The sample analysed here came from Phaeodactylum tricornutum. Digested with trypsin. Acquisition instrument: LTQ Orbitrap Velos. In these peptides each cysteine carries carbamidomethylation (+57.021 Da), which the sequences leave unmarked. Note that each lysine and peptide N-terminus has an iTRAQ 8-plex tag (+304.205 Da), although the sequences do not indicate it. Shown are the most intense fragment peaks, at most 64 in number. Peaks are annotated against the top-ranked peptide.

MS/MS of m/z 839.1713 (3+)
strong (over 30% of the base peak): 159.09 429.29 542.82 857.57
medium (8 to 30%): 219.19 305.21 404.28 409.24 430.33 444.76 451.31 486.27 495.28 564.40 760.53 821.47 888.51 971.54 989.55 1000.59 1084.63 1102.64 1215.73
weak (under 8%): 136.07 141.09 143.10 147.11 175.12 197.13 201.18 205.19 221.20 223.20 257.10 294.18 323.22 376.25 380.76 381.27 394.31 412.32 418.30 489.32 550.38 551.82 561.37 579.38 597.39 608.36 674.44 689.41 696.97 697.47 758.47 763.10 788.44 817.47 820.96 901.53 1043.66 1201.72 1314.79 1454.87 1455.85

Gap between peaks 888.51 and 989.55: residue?
The two peaks differ by 101.04; this matches threonine (T), residue mass 101.05.

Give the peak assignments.
159.09 -> W immonium, 197.13 -> int PV, 294.18 -> int PPV, 376.25 -> b1, 429.29 -> y5++, 451.31 -> y1, 564.40 -> y2, 689.41 -> b4, 817.47 -> b6, 857.57 -> y5, 888.51 -> b7, 971.54 -> b8-H2O, 989.55 -> b8, 1084.63 -> b9-H2O, 1102.64 -> b9, 1201.72 -> y8, 1215.73 -> b10, 1314.79 -> b11

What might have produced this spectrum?
ALAEAGATIIVGTWPPVLK, high, 99%

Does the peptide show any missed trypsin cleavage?
There are none.

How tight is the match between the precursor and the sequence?
Referenced to the computed m/z of 839.1751, the error is -4.5 ppm.